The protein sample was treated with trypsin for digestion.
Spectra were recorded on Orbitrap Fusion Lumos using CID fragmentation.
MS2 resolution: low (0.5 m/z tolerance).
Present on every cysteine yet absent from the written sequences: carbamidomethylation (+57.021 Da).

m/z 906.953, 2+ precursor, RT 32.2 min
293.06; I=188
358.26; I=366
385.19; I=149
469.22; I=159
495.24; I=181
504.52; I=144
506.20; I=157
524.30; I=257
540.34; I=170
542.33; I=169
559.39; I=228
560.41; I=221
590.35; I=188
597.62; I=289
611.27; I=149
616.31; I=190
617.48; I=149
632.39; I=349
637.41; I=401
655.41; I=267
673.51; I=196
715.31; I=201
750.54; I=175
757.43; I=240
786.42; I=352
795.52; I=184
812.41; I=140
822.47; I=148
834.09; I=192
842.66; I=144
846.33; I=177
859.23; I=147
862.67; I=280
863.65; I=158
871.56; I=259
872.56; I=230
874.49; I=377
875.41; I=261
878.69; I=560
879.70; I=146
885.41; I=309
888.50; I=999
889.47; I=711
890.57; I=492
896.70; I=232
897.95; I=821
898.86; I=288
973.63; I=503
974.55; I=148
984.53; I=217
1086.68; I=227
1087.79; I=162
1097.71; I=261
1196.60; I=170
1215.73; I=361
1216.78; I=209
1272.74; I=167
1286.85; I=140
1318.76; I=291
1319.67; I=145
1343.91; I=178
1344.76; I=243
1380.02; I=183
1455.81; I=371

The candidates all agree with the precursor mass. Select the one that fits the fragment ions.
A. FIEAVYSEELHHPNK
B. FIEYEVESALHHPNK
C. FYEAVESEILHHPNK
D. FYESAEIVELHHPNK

Option: D; peptide: FYESAEIVELHHPNK. Matched b and y ions by option: 8 for A, 6 for B, 6 for C and 11 for D.

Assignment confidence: 99%
Peak identities: y3 = 358.26, y4 = 495.24, y5 = 632.39, a7 = 812.41, b7-H2O = 822.47, y7 = 874.49, y7+i = 875.41, p-H2O²⁺ = 897.95, y8 = 973.63, y8+i = 974.55, y9 = 1086.68, y9+i = 1087.79, y10 = 1215.73, y10+i = 1216.78, y11 = 1286.85, b11 = 1318.76, b11+i = 1319.67, b12 = 1455.81